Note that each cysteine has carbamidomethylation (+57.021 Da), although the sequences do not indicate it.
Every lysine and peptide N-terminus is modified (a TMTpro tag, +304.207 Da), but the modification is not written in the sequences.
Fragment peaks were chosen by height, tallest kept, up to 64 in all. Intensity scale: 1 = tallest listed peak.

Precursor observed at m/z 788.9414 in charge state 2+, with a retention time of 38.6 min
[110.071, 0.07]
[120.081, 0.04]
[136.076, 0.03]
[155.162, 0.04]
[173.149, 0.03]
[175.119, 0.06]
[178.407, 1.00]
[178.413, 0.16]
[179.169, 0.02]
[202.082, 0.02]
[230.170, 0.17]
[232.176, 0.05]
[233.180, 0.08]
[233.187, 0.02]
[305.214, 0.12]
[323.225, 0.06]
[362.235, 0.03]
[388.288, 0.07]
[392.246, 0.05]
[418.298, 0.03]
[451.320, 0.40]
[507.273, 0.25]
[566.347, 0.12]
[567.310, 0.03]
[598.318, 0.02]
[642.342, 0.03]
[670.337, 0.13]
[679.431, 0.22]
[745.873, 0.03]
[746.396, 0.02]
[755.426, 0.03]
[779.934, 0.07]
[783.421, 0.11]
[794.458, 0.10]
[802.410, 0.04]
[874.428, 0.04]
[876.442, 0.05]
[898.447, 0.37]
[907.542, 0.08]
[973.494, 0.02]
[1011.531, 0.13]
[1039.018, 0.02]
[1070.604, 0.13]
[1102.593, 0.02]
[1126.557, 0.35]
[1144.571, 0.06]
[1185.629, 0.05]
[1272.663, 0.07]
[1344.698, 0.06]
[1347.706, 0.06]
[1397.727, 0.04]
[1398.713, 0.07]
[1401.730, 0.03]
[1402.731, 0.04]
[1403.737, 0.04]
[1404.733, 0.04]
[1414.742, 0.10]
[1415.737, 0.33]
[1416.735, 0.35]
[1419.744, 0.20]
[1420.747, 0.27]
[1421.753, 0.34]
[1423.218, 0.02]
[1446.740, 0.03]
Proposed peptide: SDYLDLDK - very high
Modifications: only the fixed ones
Calculated monoisotopic mass: 1575.8641 Da
Bonds covered: 7 of 7
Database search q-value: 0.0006
Protein match: RAD51-associated protein 1 (RAD51AP1, Q96B01)
Position in protein: 149-156
Species: Homo sapiens
Measured neutral mass: 1575.868 Da
Cleavage: one end was not made by the enzyme
Residues whose order the peaks leave open: none
Peaks accounted for: 136.076 immonium Y, 305.214 cleaved tag, 392.246 b1, 451.320 y1, 507.273 b2, 566.347 y2, 642.342 a3, 670.337 b3, 679.431 y3, 755.426 a4, 779.934 precursor-H2O(2+), 783.421 b4, 794.458 y4, 898.447 b5, 907.542 y5, 1011.531 b6, 1070.604 y6, 1126.557 b7, 1185.629 y7

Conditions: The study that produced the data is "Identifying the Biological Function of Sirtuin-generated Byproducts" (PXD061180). The material is from Homo sapiens. Digestion: trypsin. Tandem mass spectra were obtained on Orbitrap Fusion Lumos by means of HCD fragmentation.